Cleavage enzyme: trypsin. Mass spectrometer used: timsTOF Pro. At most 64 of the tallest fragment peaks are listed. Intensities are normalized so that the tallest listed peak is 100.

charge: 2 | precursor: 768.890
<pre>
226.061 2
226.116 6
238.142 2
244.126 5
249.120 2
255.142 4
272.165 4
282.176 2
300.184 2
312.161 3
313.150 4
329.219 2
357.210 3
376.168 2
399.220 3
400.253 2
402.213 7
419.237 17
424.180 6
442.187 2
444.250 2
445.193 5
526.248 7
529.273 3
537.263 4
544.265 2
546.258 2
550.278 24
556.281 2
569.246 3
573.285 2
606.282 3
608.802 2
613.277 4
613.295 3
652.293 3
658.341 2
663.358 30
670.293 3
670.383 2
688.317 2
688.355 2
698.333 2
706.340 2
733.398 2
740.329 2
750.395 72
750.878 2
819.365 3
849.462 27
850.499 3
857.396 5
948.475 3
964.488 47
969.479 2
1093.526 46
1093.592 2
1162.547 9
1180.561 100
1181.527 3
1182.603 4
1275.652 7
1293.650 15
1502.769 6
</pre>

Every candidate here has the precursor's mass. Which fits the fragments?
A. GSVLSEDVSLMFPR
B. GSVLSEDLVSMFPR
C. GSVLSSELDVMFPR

GSVLSEDVSLMFPR (A).

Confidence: 0.99
Ion assignments: y10 at 1180.561, y6 at 750.395, y8 at 964.488, y9 at 1093.526, y5 at 663.358, y7 at 849.462, y4 at 550.278, y3 at 419.237, y11 at 1293.650, y10-H2O at 1162.547, y11-H2O at 1275.652, y3-NH3 at 402.213, b3-H2O at 226.116, b3 at 244.126, internal LSED at 445.193, y2-NH3 at 255.142, b7-H2O at 670.293, b4 at 357.210, b5 at 444.250, a4 at 329.219, b6 at 573.285, y12-NH3++ at 688.355, b7 at 688.317, b10-H2O at 969.479, internal MFP at 376.168